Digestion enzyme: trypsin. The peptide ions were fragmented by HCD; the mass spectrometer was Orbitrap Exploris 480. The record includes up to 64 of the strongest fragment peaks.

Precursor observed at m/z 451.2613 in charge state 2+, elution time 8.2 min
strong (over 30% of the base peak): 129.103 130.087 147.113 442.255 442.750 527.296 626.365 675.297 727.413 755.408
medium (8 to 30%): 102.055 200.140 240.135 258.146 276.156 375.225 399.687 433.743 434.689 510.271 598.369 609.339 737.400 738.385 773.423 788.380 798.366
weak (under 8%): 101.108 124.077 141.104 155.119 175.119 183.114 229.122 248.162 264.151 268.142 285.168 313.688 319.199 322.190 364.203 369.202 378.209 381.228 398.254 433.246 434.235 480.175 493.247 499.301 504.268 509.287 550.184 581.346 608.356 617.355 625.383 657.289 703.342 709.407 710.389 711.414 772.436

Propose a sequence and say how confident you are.
QRLEVEK 99%

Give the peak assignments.
147.113 -> y1 +K, 276.156 -> y2 +E, 375.225 -> y3 +V, 504.268 -> y4 +E, 617.355 -> y5 +L, 285.168 -> b2 +QR, 398.254 -> b3 +L, 527.296 -> b4 +E, 264.151 -> b4²⁺, 626.365 -> b5 +V, 313.688 -> b5²⁺, 755.408 -> b6 +E, 378.209 -> b6²⁺, 129.103 -> y1-H2O, 130.087 -> y1-NH3, 258.146 -> y2-H2O, 268.142 -> b2-NH3, 381.228 -> b3-NH3, 509.287 -> b4-H2O, 510.271 -> b4-NH3, 608.356 -> b5-H2O, 609.339 -> b5-NH3, 737.400 -> b6-H2O, 738.385 -> b6-NH3, 369.202 -> b6-H2O²⁺, 499.301 -> a4, 598.369 -> a5, 727.413 -> a6, 442.255 -> p-H2O²⁺, 442.750 -> p-NH3²⁺, 229.122 -> internal-EV, 101.108 -> imm. K, 102.055 -> imm. E

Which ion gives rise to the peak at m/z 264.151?
You are looking at b4²⁺ at m/z 264.151, which corresponds to the first 4 residues (QRLE), charge 2+.

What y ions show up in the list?
y1, y2, y3, y4 and y5.

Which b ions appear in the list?
b2, b3, b4, b5 and b6.

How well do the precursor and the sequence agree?
The calculated m/z is 451.2587, so the error is +5.7 ppm.